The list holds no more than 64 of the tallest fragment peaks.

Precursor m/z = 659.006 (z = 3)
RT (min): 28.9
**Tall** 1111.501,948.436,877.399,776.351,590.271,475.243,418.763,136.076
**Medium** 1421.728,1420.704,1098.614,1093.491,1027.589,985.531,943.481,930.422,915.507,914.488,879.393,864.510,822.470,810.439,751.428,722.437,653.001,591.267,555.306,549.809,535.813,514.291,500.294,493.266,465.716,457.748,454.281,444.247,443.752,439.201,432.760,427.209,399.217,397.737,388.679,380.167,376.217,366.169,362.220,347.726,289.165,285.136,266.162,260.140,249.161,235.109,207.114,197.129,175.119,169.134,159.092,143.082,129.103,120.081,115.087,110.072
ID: AAFHKPVIYATWDWNR
Reliability: 99%
Mods: none
Monoisotopic mass: 1973.9901 Da
Matched intensity: 75%
Bonds covered: 12 of 15
Annotated peaks: 110.07 (Imm-H), 115.09 (a_2), 120.08 (Imm-F), 136.08 (Imm-Y), 143.08 (b_2), 159.09 (Imm-W), 169.13 (internal PV-CO), 175.12 (y_1), 197.13 (internal PV), 207.11 (internal YA-CO), 235.11 (internal YA), 266.16 (internal HK), 285.14 (internal FH), 289.17 (y_2), 376.22 (b_7²⁺), 380.17 (y_5-NH3²⁺), 388.68 (y_5²⁺), 399.22 (a_4), 427.21 (b_4), 432.76 (b_8²⁺), 439.20 (y_6²⁺), 465.72 (y_7-H2O²⁺), 475.24 (y_3), 514.29 (b_9²⁺), 549.81 (b_10²⁺), 555.31 (b_5), 590.27 (y_4), 653.00 (p-H2O³⁺), 751.43 (b_7), 776.35 (y_5), 864.51 (b_8), 877.40 (y_6), 930.42 (y_7-H2O), 943.48 (y_15-H2O²⁺), 948.44 (y_7), 1093.49 (y_8-H2O), 1098.61 (b_10), 1111.50 (y_8), 1420.70 (y_11)

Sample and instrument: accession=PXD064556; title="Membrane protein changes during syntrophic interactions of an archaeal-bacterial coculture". Species listed for the study: Nitratidesulfovibrio vulgaris str. Hildenborough and Methanococcus maripaludis S2. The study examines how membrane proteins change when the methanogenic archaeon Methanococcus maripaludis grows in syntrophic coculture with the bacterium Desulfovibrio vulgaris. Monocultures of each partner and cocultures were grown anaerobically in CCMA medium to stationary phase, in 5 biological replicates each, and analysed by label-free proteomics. Sample conditions: material: whole cells; medium: CCMA medium, anaerobic, 37 °C; time: stationary phase. Proteolytic enzyme: trypsin. The spectra come from Orbitrap Exploris 480, and fragmentation was by HCD.